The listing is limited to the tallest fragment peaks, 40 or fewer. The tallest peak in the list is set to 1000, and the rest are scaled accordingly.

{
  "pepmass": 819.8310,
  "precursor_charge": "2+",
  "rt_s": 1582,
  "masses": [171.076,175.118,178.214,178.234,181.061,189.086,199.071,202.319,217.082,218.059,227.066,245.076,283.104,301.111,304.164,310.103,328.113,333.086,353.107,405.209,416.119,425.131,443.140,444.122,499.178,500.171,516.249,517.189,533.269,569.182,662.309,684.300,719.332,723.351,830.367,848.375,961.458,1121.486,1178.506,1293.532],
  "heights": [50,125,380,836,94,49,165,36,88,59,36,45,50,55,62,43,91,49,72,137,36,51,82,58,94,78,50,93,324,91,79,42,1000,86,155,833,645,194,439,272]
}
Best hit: ESEDGC[+57.0215]LEGEGATER
Confidence in the match: 99%
Monoisotopic mass: 1637.6475 Da
Matched intensity: 68%
Backbone bonds with an ion: 12 of 14
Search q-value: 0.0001
Measured neutral mass: 1637.647 Da
Explained peaks: y1 at 175.12, a2 at 189.09, b2-H2O at 199.07, b2 at 217.08, internal GC[+57.0215] at 218.06, internal ED-H2O at 227.07, internal ED at 245.08, y2 at 304.16, b3-H2O at 328.11, internal DGC[+57.0215] at 333.09, y3 at 405.21, b4-H2O at 443.14, y5 at 533.27, y6 at 662.31, y7 at 719.33, y8-H2O at 830.37, y8 at 848.38, y9 at 961.46, y10 at 1121.49, y11 at 1178.51, y12 at 1293.53

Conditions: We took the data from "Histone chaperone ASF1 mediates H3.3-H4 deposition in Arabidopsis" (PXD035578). Sample source (organism): Arabidopsis thaliana. The study asks whether the Arabidopsis histone chaperone ASF1 works with the HIRA (H3.3) or CAF-1 (H3.1) deposition pathway. Immunoprecipitation-mass spectrometry of tagged ASF1A and ASF1B from inflorescences identified interacting proteins, alongside genetic, chromatin and transcriptomic analyses of asf1 mutants. Co-immunoprecipitation of epitope-tagged ASF1 from young inflorescences; urea digestion with Lys-C and trypsin; C18 desalting; 140 min nano-LC gradient on an in-house ReproSil C18 column; Orbitrap Fusion/Lumos MS/MS. Conditions of this sample: strain: Col-0; method: IP-MS, 140 min gradient, Orbitrap. For digestion, trypsin was used. Fragment ions were generated by HCD.